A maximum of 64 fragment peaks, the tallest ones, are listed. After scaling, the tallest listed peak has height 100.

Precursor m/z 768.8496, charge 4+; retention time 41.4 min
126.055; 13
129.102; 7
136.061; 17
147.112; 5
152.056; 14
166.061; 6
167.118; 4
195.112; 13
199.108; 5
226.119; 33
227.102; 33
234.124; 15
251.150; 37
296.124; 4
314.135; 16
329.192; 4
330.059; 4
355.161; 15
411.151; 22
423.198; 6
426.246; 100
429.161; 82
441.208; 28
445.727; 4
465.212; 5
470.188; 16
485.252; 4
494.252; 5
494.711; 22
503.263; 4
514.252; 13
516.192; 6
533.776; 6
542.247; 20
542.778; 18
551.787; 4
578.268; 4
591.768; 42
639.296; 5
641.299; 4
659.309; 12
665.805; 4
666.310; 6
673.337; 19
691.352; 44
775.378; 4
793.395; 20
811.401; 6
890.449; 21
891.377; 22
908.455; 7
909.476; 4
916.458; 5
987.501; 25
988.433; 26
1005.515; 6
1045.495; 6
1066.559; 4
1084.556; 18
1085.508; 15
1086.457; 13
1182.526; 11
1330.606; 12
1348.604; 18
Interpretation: IHPQSQPQEDTSPESDIPPPPNSS[Phospho]PPGR at M+1
Posterior probability: 70%
Next best: IHPQSQPQEDTSPESDIPPPPNS[Phospho]SPPGR at M+1, 15%
Marked peaks under the best match: {"167.12": "internal PP-CO", "195.11": "internal PP", "199.11": "internal PE-CO", "226.12": "internal PQ", "227.10": "internal PE", "251.15": "b2+", "296.12": "internal SPE-H2O", "314.14": "internal SPE", "329.19": "y3+", "355.16": "internal PQE", "426.25": "y4+", "429.16": "internal PESD", "441.21": "internal PQSQ", "445.73": "y9-H3PO4++", "470.19": "internal PQED", "494.25": "y10-H3PO4++", "494.71": "y9++", "503.26": "internal PPPPN", "514.25": "b9-H2O++", "542.25": "internal PESDI", "542.78": "y11-H3PO4++", "591.77": "y11++", "639.30": "y12-H2O++", "665.81": "b12-H2O++", "666.31": "b12-H2O++ 13C", "673.34": "b6-H2O+", "691.35": "b6+", "793.40": "y8-H3PO4+", "890.45": "y9-H3PO4+", "891.38": "y8+", "916.46": "b8+", "987.50": "y10-H3PO4+", "988.43": "y9+", "1045.50": "b9+", "1084.56": "y11-H3PO4+", "1182.53": "y11+", "1330.61": "b12-H2O+", "1348.60": "b12+"}

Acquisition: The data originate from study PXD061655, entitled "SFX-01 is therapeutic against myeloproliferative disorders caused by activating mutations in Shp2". organism=Mus musculus. The study tests whether the sulforaphane complex SFX-01 inhibits hyperactive Shp2 in a Ptpn11 D61G mouse model of Noonan syndrome. For phosphoproteomics, CD11b+ myeloid bone marrow cells from wild-type or Ptpn11 D61G heterozygous mice were treated with PBS or 10 µM SFX-01 for 2 h, and their phosphopeptides were profiled. CD11b+ bone marrow cells lysed in 8 M urea with phosphatase inhibitors; 110 µg protein trypsin-digested; desalting and TiO2 phosphopeptide enrichment on AssayMAP Bravo; nanoLC (60 min gradient) on Q Exactive Plus, data-dependent top15. Digestion was done with trypsin.